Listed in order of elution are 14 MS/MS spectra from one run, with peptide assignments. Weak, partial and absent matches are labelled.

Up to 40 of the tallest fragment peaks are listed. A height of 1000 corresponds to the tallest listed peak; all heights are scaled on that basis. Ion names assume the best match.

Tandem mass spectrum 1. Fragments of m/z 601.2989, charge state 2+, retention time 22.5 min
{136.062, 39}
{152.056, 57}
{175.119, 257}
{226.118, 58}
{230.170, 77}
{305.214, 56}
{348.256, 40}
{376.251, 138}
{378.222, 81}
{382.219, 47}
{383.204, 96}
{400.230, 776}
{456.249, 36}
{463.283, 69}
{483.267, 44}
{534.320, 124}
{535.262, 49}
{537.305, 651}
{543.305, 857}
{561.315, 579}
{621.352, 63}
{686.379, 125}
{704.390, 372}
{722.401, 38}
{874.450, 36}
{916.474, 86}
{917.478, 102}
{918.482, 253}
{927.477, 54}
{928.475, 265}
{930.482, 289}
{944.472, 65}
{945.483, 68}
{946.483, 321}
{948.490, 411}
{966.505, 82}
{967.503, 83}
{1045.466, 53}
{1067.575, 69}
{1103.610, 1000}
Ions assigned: y1+ +R = 175.119, y3+ +PQ = 400.230, b1+ +[TMTpro]-A = 376.251, b2+ +S = 463.283, b3+ +A = 534.320, b4+ +S = 621.352, y3-H2O+ = 382.219, y3-NH3+ = 383.204, y4-H3PO4+ = 483.267, b5-H3PO4+ = 704.390, a1+ = 348.256, intact tag = 305.214
Sequences that fit:
* [TMTpro]-ASAST[Phospho]PQR (prob. 0.99)
Calculated monoisotopic mass: 1200.5825 Da | Explained intensity: 26% | Backbone bonds with an ion: 6 of 7 | Order not shown by the fragments: P6-Q7

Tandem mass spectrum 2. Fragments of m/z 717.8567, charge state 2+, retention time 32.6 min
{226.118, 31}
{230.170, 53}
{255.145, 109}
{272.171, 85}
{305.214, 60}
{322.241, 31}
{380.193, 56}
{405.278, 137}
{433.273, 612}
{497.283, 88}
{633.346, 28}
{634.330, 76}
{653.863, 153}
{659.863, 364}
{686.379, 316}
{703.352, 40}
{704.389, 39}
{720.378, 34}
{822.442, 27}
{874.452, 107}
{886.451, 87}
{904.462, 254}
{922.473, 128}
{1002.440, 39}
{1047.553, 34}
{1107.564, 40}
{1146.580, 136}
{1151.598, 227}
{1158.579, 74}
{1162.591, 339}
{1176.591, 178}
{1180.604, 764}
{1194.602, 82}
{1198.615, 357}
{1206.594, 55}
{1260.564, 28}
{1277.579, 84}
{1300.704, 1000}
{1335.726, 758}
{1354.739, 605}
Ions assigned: y2+ +PR = 272.171, y4+ +PQ = 497.283, y9+ = 1002.440, b1+ +[TMTpro]-Q = 433.273, y2-NH3+ = 255.145, y6-NH3+ = 634.330, y7-H3PO4+ = 720.378, y9-H3PO4+ = 904.462, b4-H3PO4+ = 686.379, a1+ = 405.278, int(PGPQ) = 380.193, intact tag = 305.214
Sequences that fit:
* [TMTpro]-QPSS[Phospho]PGPQPR (prob. 0.80)
* [TMTpro]-QPS[Phospho]SPGPQPR (prob. 0.20)

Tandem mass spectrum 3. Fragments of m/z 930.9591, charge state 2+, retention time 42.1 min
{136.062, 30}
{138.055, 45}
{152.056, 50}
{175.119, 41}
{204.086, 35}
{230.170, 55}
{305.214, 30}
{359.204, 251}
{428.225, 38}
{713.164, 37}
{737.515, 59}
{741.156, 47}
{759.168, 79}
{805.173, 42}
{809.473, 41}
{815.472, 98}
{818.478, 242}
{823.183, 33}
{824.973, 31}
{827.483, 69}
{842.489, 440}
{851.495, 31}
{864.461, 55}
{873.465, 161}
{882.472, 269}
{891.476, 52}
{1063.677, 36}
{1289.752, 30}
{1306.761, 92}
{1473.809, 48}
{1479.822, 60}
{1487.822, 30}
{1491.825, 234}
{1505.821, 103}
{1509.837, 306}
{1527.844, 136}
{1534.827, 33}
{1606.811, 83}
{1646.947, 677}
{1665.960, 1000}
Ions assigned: y1+ +R = 175.119, y3+ +PS = 359.204, b1+ +[TMTpro]-K[TMTpro] = 737.515, y4-H3PO4+ = 428.225, b5-H3PO4+ = 1063.677, intact tag = 305.214
Sequences that fit:
* [TMTpro]-K[TMTpro]S[Phospho]GSISSS[Phospho]PSR (prob. 0.30)
* [TMTpro]-K[TMTpro]SGS[Phospho]ISSS[Phospho]PSR (prob. 0.25)
* [TMTpro]-K[TMTpro]SGSISS[Phospho]S[Phospho]PSR (prob. 0.15)
* [TMTpro]-K[TMTpro]SGSIS[Phospho]SS[Phospho]PSR (prob. 0.10)
* anything else (prob. 0.20)

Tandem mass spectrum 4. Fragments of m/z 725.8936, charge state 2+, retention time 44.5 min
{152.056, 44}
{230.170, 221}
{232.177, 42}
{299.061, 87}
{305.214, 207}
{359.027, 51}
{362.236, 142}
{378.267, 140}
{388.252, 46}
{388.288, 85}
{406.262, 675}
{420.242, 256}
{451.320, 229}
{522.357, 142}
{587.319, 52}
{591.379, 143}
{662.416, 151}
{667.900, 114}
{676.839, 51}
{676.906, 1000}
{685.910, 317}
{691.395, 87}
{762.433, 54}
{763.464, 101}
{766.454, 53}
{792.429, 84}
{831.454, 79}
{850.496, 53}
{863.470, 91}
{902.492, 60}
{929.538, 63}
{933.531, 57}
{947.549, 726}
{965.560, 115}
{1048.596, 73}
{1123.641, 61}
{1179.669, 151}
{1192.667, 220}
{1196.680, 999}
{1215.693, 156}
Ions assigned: y1+ +K[TMTpro] = 451.320, y2+ +A = 522.357, b1+ +[TMTpro]-T = 406.262, b4+ +PST = 691.395, b5+ +A = 762.433, y3-H3PO4+ = 591.379, y4-H3PO4+ = 662.416, y5-H3PO4+ = 763.464, y6-H3PO4+ = 850.496, y7-H3PO4+ = 947.549, b6-H3PO4+ = 831.454, b7-H3PO4+ = 902.492, a1+ = 378.267, prec-H3PO4++ = 676.906, intact tag = 305.214
Sequences that fit:
* [TMTpro]-TPSTAS[Phospho]AK[TMTpro] (prob. 0.99)
Calculated monoisotopic mass: 1449.7726 Da | Explained intensity: 51% | Backbone bonds with an ion: 5 of 7 | Order not shown by the fragments: P2-T4

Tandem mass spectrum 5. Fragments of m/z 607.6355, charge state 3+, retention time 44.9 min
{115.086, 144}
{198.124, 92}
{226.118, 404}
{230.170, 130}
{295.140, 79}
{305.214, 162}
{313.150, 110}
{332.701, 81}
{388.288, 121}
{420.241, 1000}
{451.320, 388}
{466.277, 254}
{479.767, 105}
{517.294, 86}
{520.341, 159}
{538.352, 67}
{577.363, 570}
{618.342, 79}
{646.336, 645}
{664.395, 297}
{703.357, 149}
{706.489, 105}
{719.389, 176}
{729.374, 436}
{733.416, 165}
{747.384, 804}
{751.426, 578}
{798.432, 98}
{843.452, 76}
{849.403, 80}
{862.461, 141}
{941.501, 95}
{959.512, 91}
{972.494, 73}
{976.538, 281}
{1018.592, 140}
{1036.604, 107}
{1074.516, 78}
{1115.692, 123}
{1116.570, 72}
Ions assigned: y1+ +K[TMTpro] = 451.320, y5+ = 849.403, y7+ +PQ = 1074.516, b1+ +[TMTpro]-D = 420.241, b2+ +P = 517.294, b3+ +E = 646.336, b4+ +T = 747.384, b6+ +PQ = 972.494, y2-H3PO4+ = 520.341, y3-H3PO4+ = 577.363, y4-H3PO4+ = 664.395, y4-H3PO4++ = 332.701, y5-H3PO4+ = 751.426, y7-H3PO4+ = 976.538, b4-H2O+ = 729.374, a3+ = 618.342, a4+ = 719.389, int(PQ-CO) = 198.124, int(PQ) = 226.118, int(PQS-H2O) = 295.140, int(PQS) = 313.150, intact tag = 305.214
Sequences that fit:
* [TMTpro]-DPETPQSSGS[Phospho]K[TMTpro] (prob. 0.85)
* [TMTpro]-DPETPQSS[Phospho]GSK[TMTpro] (prob. 0.15)
Calculated monoisotopic mass: 1819.8850 Da | Explained intensity: 75% | Backbone bonds with an ion: 6 of 10 | Order not shown by the fragments: P5-Q6, S7-S10

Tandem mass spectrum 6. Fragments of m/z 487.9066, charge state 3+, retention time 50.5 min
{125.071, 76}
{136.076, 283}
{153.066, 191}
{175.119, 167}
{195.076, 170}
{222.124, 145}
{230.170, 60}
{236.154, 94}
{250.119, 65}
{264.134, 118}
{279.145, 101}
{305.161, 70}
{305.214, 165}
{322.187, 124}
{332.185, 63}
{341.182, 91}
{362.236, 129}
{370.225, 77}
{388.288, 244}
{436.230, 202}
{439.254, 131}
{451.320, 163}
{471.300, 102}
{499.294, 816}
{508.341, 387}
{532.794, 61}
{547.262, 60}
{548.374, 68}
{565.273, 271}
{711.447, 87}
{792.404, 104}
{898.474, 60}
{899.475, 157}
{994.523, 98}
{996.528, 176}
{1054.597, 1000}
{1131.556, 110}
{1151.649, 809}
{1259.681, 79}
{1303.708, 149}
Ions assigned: y1+ +R = 175.119, y2+ +F = 322.187, y3+ +N = 436.230, y4+ +E = 565.273, y5++ +K[TMTpro] = 499.294, y6+ +G = 1054.597, y7+ +P = 1151.649, y2-NH3+ = 305.161, y4-H2O+ = 547.262, intact tag = 305.214
Sequences that fit:
* [Acetyl]-ST[Phospho]PGK[TMTpro]ENFR (prob. 0.70)
* [Acetyl]-S[Phospho]TPGK[TMTpro]ENFR (prob. 0.30)

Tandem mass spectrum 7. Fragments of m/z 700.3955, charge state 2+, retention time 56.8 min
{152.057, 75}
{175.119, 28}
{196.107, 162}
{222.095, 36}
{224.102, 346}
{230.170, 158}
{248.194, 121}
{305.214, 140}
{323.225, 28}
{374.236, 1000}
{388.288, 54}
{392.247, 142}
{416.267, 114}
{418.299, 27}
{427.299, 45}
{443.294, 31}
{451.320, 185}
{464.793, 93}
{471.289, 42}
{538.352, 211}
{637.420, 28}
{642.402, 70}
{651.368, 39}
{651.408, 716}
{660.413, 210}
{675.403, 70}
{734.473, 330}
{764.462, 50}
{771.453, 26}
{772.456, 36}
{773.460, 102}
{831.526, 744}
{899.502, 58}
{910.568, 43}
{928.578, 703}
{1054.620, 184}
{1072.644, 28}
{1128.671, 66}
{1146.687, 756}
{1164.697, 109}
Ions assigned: y1+ +K[TMTpro] = 451.320, y2+ +S = 538.352, y3+ +V = 637.420, y4+ +P = 734.473, y5+ +P = 831.526, y5++ = 416.267, y6+ +P = 928.578, y6++ = 464.793, y6-H2O+ = 910.568, b2-H3PO4+ = 471.289, b5-H3PO4+ = 764.462, prec-H3PO4++ = 651.408, intact tag = 305.214
Sequences that fit:
* [TMTpro]-S[Phospho]PPPVSK[TMTpro] (prob. 0.99)
Calculated monoisotopic mass: 1398.7769 Da | Explained intensity: 46% | Backbone bonds with an ion: 6 of 6 | Order not shown by the fragments: none

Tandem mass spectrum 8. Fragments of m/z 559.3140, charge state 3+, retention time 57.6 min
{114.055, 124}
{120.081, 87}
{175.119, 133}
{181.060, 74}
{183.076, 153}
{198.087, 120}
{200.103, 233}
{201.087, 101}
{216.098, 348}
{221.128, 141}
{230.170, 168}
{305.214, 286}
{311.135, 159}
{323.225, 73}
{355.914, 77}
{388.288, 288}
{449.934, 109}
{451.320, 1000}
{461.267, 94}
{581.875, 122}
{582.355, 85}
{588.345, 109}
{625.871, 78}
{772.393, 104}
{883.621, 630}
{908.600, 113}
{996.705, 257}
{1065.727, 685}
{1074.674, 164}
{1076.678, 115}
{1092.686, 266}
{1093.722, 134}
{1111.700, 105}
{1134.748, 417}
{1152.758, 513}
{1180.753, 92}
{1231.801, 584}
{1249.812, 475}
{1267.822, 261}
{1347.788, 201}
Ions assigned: y1+ +K[TMTpro] = 451.320, y2+ +K[TMTpro] = 883.621, y3+ +L = 996.705, y4++ +S[Phospho] = 582.355, y5++ +S = 625.871, y6+ +P = 1347.788, y6+++ = 449.934, b1+ +[Acetyl]-A = 114.055, b2+ +S = 201.087, y4-H3PO4+ = 1065.727, y5-H3PO4+ = 1152.758, y6-H3PO4+ = 1249.812, b2-H2O+ = 183.076, b3-H2O+ = 311.135, int(SQ-H2O) = 198.087, int(SQ) = 216.098, intact tag = 305.214
Sequences that fit:
* [Acetyl]-ASQPSS[Phospho]LK[TMTpro]K[TMTpro] (prob. 0.95)
Calculated monoisotopic mass: 1674.9203 Da | Explained intensity: 57% | Backbone bonds with an ion: 8 of 8 | Order not shown by the fragments: none

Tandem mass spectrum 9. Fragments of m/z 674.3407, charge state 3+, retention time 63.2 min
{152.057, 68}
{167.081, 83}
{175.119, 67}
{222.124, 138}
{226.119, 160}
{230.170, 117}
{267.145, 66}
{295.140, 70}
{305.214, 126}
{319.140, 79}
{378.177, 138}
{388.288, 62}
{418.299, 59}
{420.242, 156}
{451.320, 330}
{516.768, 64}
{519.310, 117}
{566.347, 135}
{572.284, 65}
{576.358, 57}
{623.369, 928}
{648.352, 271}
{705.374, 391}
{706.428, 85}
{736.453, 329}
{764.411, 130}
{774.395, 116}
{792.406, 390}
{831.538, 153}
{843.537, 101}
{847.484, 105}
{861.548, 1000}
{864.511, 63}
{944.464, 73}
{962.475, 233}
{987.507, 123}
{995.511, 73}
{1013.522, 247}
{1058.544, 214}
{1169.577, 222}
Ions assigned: y1+ +K[TMTpro] = 451.320, y2+ +D = 566.347, y3+ +G = 623.369, y4+ +I = 736.453, y5+ +Q = 864.511, b1+ +[TMTpro]-D = 420.242, b2+ +V = 519.310, b3+ +E = 648.352, b4+ +G = 705.374, b5+ +S = 792.406, y5-NH3+ = 847.484, b5-H2O+ = 774.395, b7-H3PO4+ = 962.475, a5+ = 764.411, int(PQ) = 226.119, intact tag = 305.214
Sequences that fit:
* [TMTpro]-DVEGSTS[Phospho]PQIGDK[TMTpro] (prob. 0.90)
* [TMTpro]-DVEGST[Phospho]SPQIGDK[TMTpro] (prob. 0.05)
Calculated monoisotopic mass: 2020.0011 Da | Explained intensity: 54% | Backbone bonds with an ion: 10 of 12 | Order not shown by the fragments: T6-P8

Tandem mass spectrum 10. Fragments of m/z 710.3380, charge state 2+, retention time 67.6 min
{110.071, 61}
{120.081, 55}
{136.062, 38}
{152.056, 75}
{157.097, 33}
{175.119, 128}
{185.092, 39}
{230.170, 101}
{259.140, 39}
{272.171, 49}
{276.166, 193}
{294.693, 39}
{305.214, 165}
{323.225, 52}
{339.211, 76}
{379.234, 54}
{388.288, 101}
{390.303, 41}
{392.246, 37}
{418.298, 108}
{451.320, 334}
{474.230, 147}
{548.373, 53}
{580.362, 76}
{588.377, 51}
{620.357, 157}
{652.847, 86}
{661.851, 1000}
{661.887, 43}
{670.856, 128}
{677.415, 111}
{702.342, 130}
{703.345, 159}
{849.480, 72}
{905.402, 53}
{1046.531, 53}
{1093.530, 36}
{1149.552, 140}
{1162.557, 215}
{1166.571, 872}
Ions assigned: y1+ +R = 175.119, y2+ +T = 276.166, b1+ +[TMTpro]-L = 418.298, b3+ +SD = 620.357, y2-NH3+ = 259.140, y4-H3PO4+ = 474.230, y6-H3PO4+ = 702.342, b7-H3PO4+ = 1046.531, a1+ = 390.303, intact tag = 305.214
Sequences that fit:
* [TMTpro]-LSDLDS[Phospho]ETR (prob. 0.99)
Calculated monoisotopic mass: 1418.6615 Da | Explained intensity: 21% | Backbone bonds with an ion: 4 of 8 | Order not shown by the fragments: S2-D3, L4-E7

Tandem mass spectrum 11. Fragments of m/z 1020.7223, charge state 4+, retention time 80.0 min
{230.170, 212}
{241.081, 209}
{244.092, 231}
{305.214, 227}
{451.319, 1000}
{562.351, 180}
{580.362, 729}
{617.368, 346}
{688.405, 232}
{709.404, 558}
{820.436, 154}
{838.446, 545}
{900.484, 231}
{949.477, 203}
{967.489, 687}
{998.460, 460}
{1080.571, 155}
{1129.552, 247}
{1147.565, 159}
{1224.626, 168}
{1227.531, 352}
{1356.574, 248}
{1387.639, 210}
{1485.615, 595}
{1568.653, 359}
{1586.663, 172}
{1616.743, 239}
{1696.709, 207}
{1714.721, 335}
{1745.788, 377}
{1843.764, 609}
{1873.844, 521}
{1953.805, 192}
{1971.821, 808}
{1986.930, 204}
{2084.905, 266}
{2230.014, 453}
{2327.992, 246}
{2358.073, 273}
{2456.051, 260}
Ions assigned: y1+ +K[TMTpro] = 451.319, y2+ +E = 580.362, y3+ +E = 709.404, y4+ +E = 838.446, y5+ +E = 967.489, y6+ +I = 1080.571, y8+ +GS = 1224.626, b6+ = 998.460, b9+ +GGD = 1227.531, b10+ +E = 1356.574, b11+ +E = 1485.615, b12+ +T = 1586.663, b13+ +Q = 1714.721, b14+ +E = 1843.764, b15+ +Q = 1971.821, b16+ +L = 2084.905, b18+ +QD = 2327.992, b19+ +Q = 2456.051, y2-H2O+ = 562.351, y4-H2O+ = 820.436, y5-H2O+ = 949.477, b3-H3PO4+ = 617.368, b4-H3PO4+ = 688.405, b6-H3PO4+ = 900.484, b9-H3PO4+ = 1129.552, b11-H3PO4+ = 1387.639, b12-H2O+ = 1568.653, b13-H3PO4+ = 1616.743, b13-H2O+ = 1696.709, b14-H3PO4+ = 1745.788, b15-H3PO4+ = 1873.844, b15-H2O+ = 1953.805, b16-H3PO4+ = 1986.930, b18-H3PO4+ = 2230.014, b19-H3PO4+ = 2358.073, int(QD) = 244.092, intact tag = 305.214
Sequences that fit:
* [TMTpro]-SRS[Phospho]APDGGDEETQEQLQDQIAESGSIEEEEK[TMTpro] (prob. 0.85)
* [TMTpro]-S[Phospho]RSAPDGGDEETQEQLQDQIAESGSIEEEEK[TMTpro] (prob. 0.10)
Calculated monoisotopic mass: 4078.8625 Da | Explained intensity: 96% | Backbone bonds with an ion: 18 of 30 | Order not shown by the fragments: S1-D6, G7-D9, Q17-D18, I20-S23, G24-S25

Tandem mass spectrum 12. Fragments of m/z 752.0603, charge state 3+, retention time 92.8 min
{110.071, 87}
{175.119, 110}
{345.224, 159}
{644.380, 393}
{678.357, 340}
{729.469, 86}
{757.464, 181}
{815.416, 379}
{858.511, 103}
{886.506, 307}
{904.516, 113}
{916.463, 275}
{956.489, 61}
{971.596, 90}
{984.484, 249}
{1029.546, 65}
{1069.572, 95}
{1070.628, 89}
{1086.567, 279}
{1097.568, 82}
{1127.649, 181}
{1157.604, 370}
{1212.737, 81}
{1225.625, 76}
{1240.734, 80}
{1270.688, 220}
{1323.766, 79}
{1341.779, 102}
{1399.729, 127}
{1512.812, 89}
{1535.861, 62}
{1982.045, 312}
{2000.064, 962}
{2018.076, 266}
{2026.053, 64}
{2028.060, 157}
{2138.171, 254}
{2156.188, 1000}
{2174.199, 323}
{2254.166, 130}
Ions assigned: y1+ +R = 175.119, y3+ +GL = 345.224, y6+ +GFE = 678.357, y7+ +H = 815.416, y8+ +T = 916.463, y9+ +L = 1029.546, y10+ +G = 1086.567, y11+ +A = 1157.604, y12+ +I = 1270.688, y13+ +E = 1399.729, y14+ +I = 1512.812, b5+ = 984.484, b6+ +I = 1097.568, b8+ +AG = 1225.625, b3-H3PO4+ = 644.380, b4-H3PO4+ = 757.464, b5-H3PO4+ = 886.506, b7-H3PO4+ = 1070.628, b8-H3PO4+ = 1127.649, b9-H3PO4+ = 1240.734, b10-H3PO4+ = 1341.779, b12-H3PO4+ = 1535.861, a5+ = 956.489, a6+ = 1069.572, prec+ = 2254.166, imm H = 110.071
Sequences that fit:
* [TMTpro]-RNS[Phospho]IEIAGLTHGFEGLR (prob. 0.99)
Calculated monoisotopic mass: 2253.1592 Da | Explained intensity: 54% | Backbone bonds with an ion: 11 of 16 | Order not shown by the fragments: R1-S3, G12-E14, G15-L16

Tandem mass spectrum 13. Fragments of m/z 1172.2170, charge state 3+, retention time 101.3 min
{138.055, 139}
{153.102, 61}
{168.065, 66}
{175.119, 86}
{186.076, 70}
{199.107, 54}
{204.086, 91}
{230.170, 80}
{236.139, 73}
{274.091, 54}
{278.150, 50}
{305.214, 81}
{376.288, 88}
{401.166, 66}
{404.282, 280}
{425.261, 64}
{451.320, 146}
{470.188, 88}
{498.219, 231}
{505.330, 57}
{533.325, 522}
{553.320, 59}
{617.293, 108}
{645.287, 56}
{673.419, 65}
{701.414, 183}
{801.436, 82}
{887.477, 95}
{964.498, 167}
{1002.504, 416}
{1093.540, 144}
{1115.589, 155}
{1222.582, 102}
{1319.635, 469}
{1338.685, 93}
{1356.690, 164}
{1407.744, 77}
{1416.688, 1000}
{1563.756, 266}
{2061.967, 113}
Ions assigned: y1+ +R = 175.119, y3+ +HL = 425.261, y4+ +Q = 553.320, y6+ +TF = 801.436, y7+ +Y = 964.498, y8+ +E = 1093.540, y9+ +E = 1222.582, y10+ +P = 1319.635, y11+ +P = 1416.688, y12+ +F = 1563.756, b1+ +[TMTpro]-V = 404.282, b2+ +E = 533.325, b4+ +PA = 701.414, b6+ +GE = 887.477, b7+ +D = 1002.504, b8+ +L = 1115.589, b11-H3PO4+ = 1356.690, a1+ = 376.288, a2+ = 505.330, a4+ = 673.419, int(PT) = 199.107, int(PTSD) = 401.166, int(PAGED) = 470.188, int(PPTSD) = 498.219, int(PPTSDF) = 645.287, intact tag = 305.214
Sequences that fit:
* [TMTpro]-VEPAGEDLGTT[Phospho]PPTSDFPPEEYTFQHLR (prob. 0.50)
* [TMTpro]-VEPAGEDLGT[Phospho]TPPTSDFPPEEYTFQHLR (prob. 0.20)
* [TMTpro]-VEPAGEDLGTTPPTS[Phospho]DFPPEEYTFQHLR (prob. 0.15)
* [TMTpro]-VEPAGEDLGTTPPT[Phospho]SDFPPEEYTFQHLR (prob. 0.10)

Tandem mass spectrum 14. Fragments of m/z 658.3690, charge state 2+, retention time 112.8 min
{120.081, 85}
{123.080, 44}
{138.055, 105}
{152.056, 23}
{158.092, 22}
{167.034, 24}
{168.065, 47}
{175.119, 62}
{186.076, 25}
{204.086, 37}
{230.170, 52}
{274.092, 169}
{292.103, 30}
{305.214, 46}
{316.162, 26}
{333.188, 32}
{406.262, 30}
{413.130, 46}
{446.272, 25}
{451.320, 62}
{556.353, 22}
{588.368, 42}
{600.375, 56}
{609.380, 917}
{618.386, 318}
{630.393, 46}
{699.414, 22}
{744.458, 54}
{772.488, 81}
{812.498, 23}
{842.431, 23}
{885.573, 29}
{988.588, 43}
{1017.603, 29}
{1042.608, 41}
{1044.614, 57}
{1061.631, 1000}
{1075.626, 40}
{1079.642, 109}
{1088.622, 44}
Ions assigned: y1+ +R = 175.119, y3+ +TG = 333.188, y4+ +L = 446.272, y6+ +AL = 630.393, b1+ +[TMTpro]-T = 406.262, y1-NH3+ = 158.092, y3-NH3+ = 316.162, y7-H3PO4+ = 699.414, y8-H3PO4+ = 812.498, b3-H3PO4+ = 588.368, b5-H3PO4+ = 772.488, b6-H3PO4+ = 885.573, prec-H3PO4++ = 609.380, intact tag = 305.214
Sequences that fit:
* [TMTpro]-TLS[Phospho]ALLTGR (prob. 0.99)
Calculated monoisotopic mass: 1314.7233 Da | Explained intensity: 35% | Backbone bonds with an ion: 5 of 8 | Order not shown by the fragments: L2-S3, A4-L5, T7-G8

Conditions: The analysed material came from Mus musculus. Sample conditions: material: chondrocytes; extract: phosphopeptide enriched (Fe-NTA); fraction: 10. The proteins were cleaved with trypsin. Data were collected on Orbitrap Fusion Lumos.